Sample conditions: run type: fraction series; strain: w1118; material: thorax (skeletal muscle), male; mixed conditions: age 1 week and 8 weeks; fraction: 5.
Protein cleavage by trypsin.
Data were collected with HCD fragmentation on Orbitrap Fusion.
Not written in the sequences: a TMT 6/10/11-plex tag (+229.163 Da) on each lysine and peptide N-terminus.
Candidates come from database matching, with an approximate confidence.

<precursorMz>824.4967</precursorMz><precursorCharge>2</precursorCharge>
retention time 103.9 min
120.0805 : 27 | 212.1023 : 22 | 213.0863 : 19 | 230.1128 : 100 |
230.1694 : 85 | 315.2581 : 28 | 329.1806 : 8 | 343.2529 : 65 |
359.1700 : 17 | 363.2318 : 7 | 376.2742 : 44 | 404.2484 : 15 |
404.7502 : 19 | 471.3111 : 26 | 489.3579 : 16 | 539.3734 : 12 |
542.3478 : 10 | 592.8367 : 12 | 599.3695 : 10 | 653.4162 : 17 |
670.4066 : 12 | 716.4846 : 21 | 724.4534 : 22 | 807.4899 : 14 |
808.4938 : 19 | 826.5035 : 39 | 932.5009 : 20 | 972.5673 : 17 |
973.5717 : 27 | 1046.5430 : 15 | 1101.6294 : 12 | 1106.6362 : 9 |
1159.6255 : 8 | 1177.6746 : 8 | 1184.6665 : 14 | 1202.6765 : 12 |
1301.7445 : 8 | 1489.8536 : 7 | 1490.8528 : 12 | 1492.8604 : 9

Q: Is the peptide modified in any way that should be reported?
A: No, none.

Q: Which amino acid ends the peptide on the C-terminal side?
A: Lysine (K).

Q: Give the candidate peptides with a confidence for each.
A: LQAGAFDNLLK (0.99)

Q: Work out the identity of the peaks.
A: imm F (120.08), cleaved tag (230.17), a1 (315.26), b1 (343.25), y1 (376.27), b2 (471.31), y2 (489.36), b3 (542.35), b4 (599.37), b5 (670.41), y4 (716.48), b7 (932.50), b8 (1046.54), y8 (1106.64), b9 (1159.63), y9 (1177.67)

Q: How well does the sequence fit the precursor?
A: +1.6 ppm, based on a calculated m/z of 824.4953.

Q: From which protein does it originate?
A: Common Dpr-interacting protein (cDIP, Q9VDD5), residues 180 to 190 (not unique: other genes encoding it, 1).